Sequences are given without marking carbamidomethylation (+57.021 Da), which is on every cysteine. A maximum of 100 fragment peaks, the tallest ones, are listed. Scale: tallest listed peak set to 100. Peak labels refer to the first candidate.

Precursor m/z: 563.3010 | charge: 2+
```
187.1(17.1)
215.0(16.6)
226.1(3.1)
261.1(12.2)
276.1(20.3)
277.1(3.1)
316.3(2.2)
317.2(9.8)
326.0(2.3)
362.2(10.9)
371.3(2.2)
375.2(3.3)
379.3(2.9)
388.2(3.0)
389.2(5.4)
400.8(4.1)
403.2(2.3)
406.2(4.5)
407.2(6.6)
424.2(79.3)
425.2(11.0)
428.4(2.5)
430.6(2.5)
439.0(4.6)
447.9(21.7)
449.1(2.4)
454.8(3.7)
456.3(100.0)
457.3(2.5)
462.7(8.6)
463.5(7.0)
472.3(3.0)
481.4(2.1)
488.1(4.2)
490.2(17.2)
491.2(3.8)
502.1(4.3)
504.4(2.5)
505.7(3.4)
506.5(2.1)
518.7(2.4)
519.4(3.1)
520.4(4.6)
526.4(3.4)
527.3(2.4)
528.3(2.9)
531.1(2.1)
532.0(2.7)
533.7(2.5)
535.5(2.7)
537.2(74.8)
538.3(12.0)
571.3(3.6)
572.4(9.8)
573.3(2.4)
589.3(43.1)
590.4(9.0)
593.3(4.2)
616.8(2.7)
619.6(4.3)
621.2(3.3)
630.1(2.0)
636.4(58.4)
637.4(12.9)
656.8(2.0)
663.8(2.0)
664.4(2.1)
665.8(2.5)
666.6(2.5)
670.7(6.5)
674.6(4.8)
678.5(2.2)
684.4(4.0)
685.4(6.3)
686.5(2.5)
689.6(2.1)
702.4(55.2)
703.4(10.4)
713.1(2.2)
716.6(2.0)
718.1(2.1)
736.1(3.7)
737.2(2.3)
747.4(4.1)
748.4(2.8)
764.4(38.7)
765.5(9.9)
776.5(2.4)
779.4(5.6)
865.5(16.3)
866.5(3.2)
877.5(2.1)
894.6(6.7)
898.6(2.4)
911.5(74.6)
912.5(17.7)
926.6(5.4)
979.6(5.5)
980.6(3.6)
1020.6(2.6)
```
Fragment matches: [(187.1, "a_2"), (215.0, "b_2"), (261.1, "y_2"), (362.2, "b_3"), (406.2, "y_3-H2O"), (407.2, "y_3-NH3"), (424.2, "y_3"), (425.2, "y_3+i"), (456.3, "y_7^2"), (472.3, "b_4-H2O"), (490.2, "b_4"), (491.2, "b_4+i"), (537.2, "y_4"), (538.3, "y_4+i"), (571.3, "b_5-H2O"), (572.4, "b_5-NH3"), (573.3, "b_5-NH3+i"), (589.3, "b_5"), (590.4, "b_5+i"), (636.4, "y_5"), (637.4, "y_5+i"), (684.4, "b_6-H2O"), (685.4, "b_6-NH3"), (686.5, "b_6-NH3+i"), (702.4, "b_6"), (703.4, "b_6+i"), (747.4, "y_6-NH3"), (764.4, "y_6"), (765.5, "y_6+i"), (865.5, "b_7"), (866.5, "b_7+i"), (911.5, "y_7"), (912.5, "y_7+i")]
Possible peptides:
  DVFQVIYNK [0.99]
Modified residues: none; Bonds covered: 6 of 8; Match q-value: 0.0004; Measured neutral mass: 1124.587 Da; Order not fixed by the main ion series: D1-V2, N8-K9

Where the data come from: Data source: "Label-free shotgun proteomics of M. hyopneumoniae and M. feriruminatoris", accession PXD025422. Species in the dataset: Mesomycoplasma hyopneumoniae 232 and Mycoplasma feriruminatoris. The sample: strain: 232; material: cells; medium: Hayflick medium without glucose with 0.5% sodium pyruvate; time: 48 h growth. The proteins underwent trypsin digestion. Acquisition details: instrument LTQ Orbitrap Velos, fragmentation CID. MS2 resolution: low (0.5 m/z tolerance).